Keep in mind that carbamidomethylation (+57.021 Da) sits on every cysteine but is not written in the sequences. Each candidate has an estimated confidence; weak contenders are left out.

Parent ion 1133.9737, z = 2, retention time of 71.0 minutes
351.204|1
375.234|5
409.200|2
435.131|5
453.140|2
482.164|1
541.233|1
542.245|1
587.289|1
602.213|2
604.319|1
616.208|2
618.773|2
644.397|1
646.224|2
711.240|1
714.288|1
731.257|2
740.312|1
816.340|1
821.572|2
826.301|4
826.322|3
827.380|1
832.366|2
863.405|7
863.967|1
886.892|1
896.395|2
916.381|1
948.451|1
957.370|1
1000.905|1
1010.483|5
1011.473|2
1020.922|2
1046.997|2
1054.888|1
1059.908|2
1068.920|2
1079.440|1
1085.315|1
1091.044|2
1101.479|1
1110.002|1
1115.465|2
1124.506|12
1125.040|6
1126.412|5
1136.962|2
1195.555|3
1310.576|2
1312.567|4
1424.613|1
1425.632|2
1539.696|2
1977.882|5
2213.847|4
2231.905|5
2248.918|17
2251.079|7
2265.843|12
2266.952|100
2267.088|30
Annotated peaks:
m/z 375.234: y3
m/z 435.131: b3-H2O
m/z 453.140: b3
m/z 616.208: b4
m/z 826.301: b6-NH3
m/z 863.405: y7
m/z 957.370: b7
m/z 1010.483: y8
m/z 1124.506: y9
m/z 1126.412: b9-NH3
m/z 1195.555: y10
m/z 1310.576: y11
m/z 1424.613: y12
m/z 1977.882: y16
m/z 2266.952: parent
Top hit: ECYYNLNDANFCDNVLSR
Estimated confidence: 0.99
Formula: C95H139N27O34S2 | Monoisotopic mass: 2265.9419 Da | Precursor mass error: -4.0 ppm | Share of listed intensity explained: 52% | Cleavages seen: 10 of 17 | Neutral mass: 2265.933 Da

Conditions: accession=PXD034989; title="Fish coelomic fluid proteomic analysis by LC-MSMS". The digest was prepared with trypsin. Instrument used: timsTOF Pro.